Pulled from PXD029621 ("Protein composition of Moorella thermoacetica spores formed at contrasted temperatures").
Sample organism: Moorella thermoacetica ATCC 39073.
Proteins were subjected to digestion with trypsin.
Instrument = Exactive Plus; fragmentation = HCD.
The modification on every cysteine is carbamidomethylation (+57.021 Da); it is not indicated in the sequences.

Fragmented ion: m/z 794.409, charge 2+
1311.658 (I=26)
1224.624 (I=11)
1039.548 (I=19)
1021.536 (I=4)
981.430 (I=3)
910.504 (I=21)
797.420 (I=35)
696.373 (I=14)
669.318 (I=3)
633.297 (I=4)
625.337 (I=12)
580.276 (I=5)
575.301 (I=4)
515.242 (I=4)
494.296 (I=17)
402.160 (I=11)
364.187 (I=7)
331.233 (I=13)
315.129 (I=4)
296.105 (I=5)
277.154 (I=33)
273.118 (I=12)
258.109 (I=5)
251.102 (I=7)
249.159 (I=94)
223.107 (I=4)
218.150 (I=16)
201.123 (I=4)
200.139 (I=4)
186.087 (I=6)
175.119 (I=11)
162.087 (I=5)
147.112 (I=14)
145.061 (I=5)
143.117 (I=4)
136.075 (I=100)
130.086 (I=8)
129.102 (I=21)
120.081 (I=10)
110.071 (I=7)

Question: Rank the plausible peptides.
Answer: LYSGQEITAMYLAK (confident)

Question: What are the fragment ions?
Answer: 147.112 y1 | 218.150 y2 | 331.233 y3 | 494.296 y4 | 625.337 y5 | 696.373 y6 | 797.420 y7 | 910.504 y8 | 1039.548 y9 | 1224.624 y11 | 1311.658 y12 | 277.154 b2 | 364.187 b3 | 129.102 y1-18 | 130.086 y1-17 | 200.139 y2-18 | 201.123 y2-17 | 1021.536 y9-18 | 575.301 y10-18(2+) | 249.159 a2 | 145.061 internal-SG | 186.087 internal-GQ | 223.107 internal-YS-28 | 251.102 internal-YS | 258.109 internal-QE | 273.118 internal-SGQ | 315.129 internal-GQE | 402.160 internal-SGQE | 136.075 Y immonium

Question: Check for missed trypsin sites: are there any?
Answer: Zero.